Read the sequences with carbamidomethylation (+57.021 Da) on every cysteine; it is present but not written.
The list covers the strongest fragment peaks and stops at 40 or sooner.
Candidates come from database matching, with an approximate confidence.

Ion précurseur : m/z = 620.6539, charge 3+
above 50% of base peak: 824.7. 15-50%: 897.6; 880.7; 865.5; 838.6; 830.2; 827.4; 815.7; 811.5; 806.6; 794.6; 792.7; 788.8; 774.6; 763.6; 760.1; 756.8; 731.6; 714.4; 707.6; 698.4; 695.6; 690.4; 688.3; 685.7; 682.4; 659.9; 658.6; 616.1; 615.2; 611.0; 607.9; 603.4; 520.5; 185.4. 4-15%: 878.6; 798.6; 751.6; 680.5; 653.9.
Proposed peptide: VIEEAPSTFLDPETRR
Assignment confidence: confident, 99%
Competing matches: none
Modified residues: none; Chemical formula: C81H130N22O28; Monoisotopic mass: 1858.9425 Da; Precursor mass error: -1.4 ppm; Intensity explained: 28%; Backbone bonds with an ion: 6 of 15; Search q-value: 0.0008; From protein: Propionyl-CoA carboxylase alpha chain, mitochondrial (PCCA, A0ABM5FZB9); Protein positions: 300-315; Species: Pogona vitticeps; Neutral mass: 1858.940 Da; Order taken from the database: V1-I2, P6-T8, F9-D11, P12-R16
Interpreted peaks:
658.6,y5
659.9,y11++
695.6,y12++
760.1,y13++
824.7,y14++
827.4,b8

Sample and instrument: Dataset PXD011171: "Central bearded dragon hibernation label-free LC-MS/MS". The sample derives from Pogona vitticeps. The protease used was trypsin. Mass spectrometer: Orbitrap Fusion Lumos. Low-resolution MS/MS; allow 0.5 m/z on fragment masses.